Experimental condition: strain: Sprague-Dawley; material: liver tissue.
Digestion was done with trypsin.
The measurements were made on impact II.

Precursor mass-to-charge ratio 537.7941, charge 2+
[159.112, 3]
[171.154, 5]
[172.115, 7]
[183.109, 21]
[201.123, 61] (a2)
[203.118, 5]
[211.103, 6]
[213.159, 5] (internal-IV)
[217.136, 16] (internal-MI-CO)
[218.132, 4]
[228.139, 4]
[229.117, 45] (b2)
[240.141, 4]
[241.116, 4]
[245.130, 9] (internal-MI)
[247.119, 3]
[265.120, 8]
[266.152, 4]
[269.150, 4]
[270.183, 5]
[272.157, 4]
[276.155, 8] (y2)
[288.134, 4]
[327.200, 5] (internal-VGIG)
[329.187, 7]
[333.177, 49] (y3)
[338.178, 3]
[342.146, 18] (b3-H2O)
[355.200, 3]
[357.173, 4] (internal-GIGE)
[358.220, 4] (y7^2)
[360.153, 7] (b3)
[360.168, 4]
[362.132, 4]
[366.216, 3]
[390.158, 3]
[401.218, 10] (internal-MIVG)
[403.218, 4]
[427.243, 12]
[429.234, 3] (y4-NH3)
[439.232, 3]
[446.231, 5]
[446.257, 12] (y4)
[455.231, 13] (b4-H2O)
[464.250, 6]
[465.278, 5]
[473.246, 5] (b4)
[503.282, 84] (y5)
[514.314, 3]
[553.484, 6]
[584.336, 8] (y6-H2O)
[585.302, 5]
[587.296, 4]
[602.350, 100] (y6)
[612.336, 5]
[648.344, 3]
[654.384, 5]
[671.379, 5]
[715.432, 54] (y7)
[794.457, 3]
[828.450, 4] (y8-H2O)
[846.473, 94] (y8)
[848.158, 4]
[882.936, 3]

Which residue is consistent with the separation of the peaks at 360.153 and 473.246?
That is a gap of 113.093, so it matches leucine or isoleucine (L/I) (residue mass 113.084).

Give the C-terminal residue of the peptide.
Lysine [K].

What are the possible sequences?
EVMIVGIGEK
Match confidence: very strong

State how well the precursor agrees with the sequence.
Against the calculated m/z of 537.7968, the error is -5.1 ppm.